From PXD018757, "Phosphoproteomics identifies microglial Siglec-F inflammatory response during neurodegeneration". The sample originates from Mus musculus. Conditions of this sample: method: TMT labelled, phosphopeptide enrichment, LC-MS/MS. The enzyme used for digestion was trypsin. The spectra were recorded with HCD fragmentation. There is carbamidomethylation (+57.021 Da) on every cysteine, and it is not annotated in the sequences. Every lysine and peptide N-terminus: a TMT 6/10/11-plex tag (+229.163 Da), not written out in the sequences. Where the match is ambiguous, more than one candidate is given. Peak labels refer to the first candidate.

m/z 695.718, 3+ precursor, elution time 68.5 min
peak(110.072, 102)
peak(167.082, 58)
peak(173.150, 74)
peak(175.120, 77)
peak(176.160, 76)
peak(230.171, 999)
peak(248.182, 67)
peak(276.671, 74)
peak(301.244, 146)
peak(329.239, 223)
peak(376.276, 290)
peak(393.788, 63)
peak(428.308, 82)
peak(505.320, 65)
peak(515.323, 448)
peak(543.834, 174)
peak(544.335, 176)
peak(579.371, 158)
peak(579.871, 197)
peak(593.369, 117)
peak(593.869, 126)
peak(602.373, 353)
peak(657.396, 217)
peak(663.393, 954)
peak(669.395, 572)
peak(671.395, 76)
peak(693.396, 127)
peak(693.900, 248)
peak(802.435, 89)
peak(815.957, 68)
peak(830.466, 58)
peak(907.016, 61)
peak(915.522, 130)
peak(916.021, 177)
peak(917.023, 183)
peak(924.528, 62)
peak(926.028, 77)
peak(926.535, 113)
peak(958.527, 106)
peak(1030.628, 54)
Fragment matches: 230.171 intact tag | 301.244 a1 | 329.239 b1 | 376.276 y1 | 428.308 b2 | 505.320 y2 | 515.323 b5^2 | 543.834 b6^2 | 544.335 b6^2+i | 593.369 b7^2 | 593.869 b7^2+i | 602.373 y3 | 671.395 y4-H3PO4 | 693.396 b9-H3PO4^2 | 802.435 y5-H3PO4 | 958.527 y7-H3PO4
Assignment: VVKEDGVMS(+79.97)PEK
Match confidence: 0.99
Formula: C80[13C]12H157N17[15N]3O29PS; From protein: Reticulon-4 (Rtn4, Q99P72); Protein positions: 336-347; Precursor neutral mass: 2084.132 Da; Order taken from the database: K3-D5, M8-S9